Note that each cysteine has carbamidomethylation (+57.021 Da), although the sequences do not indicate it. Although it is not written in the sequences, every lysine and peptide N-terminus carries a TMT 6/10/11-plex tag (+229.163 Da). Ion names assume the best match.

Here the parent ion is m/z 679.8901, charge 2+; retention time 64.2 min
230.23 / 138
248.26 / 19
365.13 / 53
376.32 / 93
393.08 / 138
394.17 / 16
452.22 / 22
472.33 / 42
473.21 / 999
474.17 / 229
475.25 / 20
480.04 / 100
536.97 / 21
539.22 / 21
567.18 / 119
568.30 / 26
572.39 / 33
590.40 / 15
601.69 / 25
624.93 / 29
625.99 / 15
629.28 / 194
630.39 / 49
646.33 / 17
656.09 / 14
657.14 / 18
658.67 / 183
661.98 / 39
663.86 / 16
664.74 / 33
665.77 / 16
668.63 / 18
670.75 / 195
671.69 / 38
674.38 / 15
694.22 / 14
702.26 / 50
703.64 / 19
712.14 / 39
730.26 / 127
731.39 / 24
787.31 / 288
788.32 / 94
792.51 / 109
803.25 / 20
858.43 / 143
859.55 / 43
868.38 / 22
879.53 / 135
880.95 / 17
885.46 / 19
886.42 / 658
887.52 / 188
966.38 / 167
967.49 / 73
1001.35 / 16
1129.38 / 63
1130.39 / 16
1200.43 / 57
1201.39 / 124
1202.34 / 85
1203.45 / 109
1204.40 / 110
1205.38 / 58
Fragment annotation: 376.32 = y1 +K | 473.21 = y2 +P | 572.39 = y3 +V | 629.28 = y4 +G | 792.51 = y5 +Y | 879.53 = y6 +S | 966.38 = y7 +S | 393.08 = b1 +Y | 480.04 = b2 +S | 567.18 = b3 +S | 730.26 = b4 +Y | 787.31 = b5 +G | 886.42 = b6 +V | 712.14 = b4-H2O | 868.38 = b6-H2O | 365.13 = a1 | 452.22 = a2 | 539.22 = a3 | 702.26 = a4 | 858.43 = a6 | 670.75 = p-H2O 2+ | 394.17 = b1 13C | 474.17 = y2 13C | 568.30 = b3 13C | 630.39 = y4 13C | 731.39 = b4 13C | 788.32 = b5 13C | 887.52 = b6 13C | 967.49 = y7 13C
Peptide matches:
#1 YSSYGVPK - firm, 99%
PTMs: only the fixed ones
Calculated mass: 1357.7647 Da
Precursor mass error: +0.7 ppm
Bonds covered: 7 of 7
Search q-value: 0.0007
Protein match: Prickle-like protein 2 (Prickle2, Q80Y24)
Residues: 814-821
Species: Mus musculus
Measured neutral mass: 1357.766 Da
Order taken from the database: none

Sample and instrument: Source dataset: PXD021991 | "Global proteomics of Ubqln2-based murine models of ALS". Organisms in this study: Homo sapiens and Mus musculus. Experimental condition: material: hippocampus; tmt channels: Ubqln2 knockout and wild type littermates mixed; method: TMT10-plex SPS-MS3, Orbitrap Fusion; fraction: 12. Cleaved with trypsin. For these spectra the fragmentation method was CID. Fragment tolerance: 0.5 m/z.